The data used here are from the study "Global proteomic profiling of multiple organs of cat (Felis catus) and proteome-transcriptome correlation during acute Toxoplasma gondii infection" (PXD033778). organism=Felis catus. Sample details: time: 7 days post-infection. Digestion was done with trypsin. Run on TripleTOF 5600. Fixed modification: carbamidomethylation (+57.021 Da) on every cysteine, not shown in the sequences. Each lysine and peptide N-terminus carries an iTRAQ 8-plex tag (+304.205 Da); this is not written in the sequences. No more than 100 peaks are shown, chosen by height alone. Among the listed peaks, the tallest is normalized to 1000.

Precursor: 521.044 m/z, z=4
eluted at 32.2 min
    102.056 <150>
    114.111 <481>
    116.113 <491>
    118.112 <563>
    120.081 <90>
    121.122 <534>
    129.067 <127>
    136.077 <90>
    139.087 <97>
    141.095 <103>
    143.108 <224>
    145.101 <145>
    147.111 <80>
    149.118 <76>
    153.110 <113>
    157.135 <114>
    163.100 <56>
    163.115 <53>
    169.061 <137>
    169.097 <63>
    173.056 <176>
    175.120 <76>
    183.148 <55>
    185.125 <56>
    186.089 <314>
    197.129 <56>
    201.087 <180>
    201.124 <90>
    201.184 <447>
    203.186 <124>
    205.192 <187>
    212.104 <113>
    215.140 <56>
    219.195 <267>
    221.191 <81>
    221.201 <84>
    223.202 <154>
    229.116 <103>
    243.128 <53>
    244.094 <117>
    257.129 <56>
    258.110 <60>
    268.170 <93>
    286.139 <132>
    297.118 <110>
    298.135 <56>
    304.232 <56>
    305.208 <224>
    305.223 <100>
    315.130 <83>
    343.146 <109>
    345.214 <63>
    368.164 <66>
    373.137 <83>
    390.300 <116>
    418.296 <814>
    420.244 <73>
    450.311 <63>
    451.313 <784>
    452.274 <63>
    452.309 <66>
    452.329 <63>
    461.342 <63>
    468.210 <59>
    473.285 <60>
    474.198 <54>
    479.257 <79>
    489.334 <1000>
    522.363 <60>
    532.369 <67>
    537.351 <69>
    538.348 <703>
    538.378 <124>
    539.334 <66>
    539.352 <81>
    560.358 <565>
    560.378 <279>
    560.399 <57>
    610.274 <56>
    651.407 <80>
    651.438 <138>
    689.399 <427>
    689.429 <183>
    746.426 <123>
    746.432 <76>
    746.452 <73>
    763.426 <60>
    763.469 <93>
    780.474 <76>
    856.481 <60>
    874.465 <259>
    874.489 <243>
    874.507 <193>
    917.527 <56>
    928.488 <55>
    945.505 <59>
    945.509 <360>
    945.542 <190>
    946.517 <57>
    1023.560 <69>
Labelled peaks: [(451.313, "y1"), (538.348, "y2"), (651.438, "y3"), (780.474, "y4"), (1023.560, "y7"), (418.296, "b1"), (489.334, "b2"), (560.378, "b3"), (689.399, "b4"), (746.432, "b5"), (874.489, "b6"), (945.542, "b7"), (856.481, "b6-H2O"), (928.488, "b7-NH3"), (390.300, "a1"), (461.342, "a2"), (532.369, "a3"), (244.094, "internal DGA"), (258.110, "internal AEG"), (286.139, "internal IDG"), (297.118, "internal EGQ-H2O"), (315.130, "internal EGQ"), (373.137, "internal DGAE"), (102.056, "imm(E)"), (114.111, "reporter"), (116.113, "reporter"), (118.112, "reporter"), (121.122, "reporter"), (539.352, "y2 iso1")]
ID: LAAEGQAIDGAELSK (secure)
Calculated mass: 2080.1626 Da | Protein: WD repeat-containing protein 37 (WDR37, A0ABI7YR18) | Position in protein: 179-193 | Organism: Felis catus | Order not fixed by the main ion series: D9-A11